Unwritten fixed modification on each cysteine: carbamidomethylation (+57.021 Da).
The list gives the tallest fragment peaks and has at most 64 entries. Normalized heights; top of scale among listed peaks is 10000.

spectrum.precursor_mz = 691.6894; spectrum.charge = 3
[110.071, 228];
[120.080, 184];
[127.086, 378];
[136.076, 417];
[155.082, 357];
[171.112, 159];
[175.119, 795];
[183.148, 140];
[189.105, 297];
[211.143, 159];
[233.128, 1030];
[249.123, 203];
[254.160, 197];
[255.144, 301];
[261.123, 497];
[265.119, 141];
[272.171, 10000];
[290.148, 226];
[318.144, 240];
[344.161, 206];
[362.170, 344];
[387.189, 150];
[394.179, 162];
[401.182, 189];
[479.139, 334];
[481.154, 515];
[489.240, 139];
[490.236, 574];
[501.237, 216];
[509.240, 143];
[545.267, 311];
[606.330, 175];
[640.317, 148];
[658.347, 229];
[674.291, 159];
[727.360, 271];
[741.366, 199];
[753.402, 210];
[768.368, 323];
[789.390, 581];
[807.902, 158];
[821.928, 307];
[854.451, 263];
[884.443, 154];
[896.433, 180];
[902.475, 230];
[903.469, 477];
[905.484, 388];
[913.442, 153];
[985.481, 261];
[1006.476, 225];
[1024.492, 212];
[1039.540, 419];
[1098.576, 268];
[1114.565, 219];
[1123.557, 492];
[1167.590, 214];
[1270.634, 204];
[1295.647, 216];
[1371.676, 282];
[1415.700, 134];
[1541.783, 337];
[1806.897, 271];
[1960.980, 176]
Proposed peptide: IGPYTFVQQHLMIGTDPR
Assignment confidence: 99%
Mods: none
Molecular formula: C94H145N25O26S
Error: -2.4 ppm
Bonds covered: 12 of 17
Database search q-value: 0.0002
Measured neutral mass: 2072.046 Da
Order not shown by the fragments: I1-G2, P3-Y4, F6-V7, G14-D16
Ion assignments: y1 +R (175.12) | y2 +P (272.17) | y5 +GTD (545.27) | y6 +I (658.35) | y7 +M (789.39) | y8 +L (902.48) | y9 +H (1039.54) | y10 +Q (1167.59) | y11 +Q (1295.65) | y13 +FV (1541.78) | y14²⁺ +T (821.93) | b2 +IG (171.11) | b12 (1415.70) | y2-H2O (254.16) | y2-NH3 (255.14) | internal-GP-CO (127.09) | internal-GP (155.08) | internal-PY-CO (233.13) | internal-TF (249.12) | internal-PY (261.12) | internal-YT (265.12) | internal-GPY (318.14) | internal-PYT-H2O (344.16) | internal-PYT (362.17) | internal-IGTD (387.19) | internal-PYTF (509.24) | immonium H (110.07) | immonium F (120.08) | immonium Y (136.08)

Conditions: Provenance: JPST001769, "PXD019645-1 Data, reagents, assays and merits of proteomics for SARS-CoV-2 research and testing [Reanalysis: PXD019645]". The digest was prepared with trypsin. What were the spectra measured on? Orbitrap Fusion Lumos.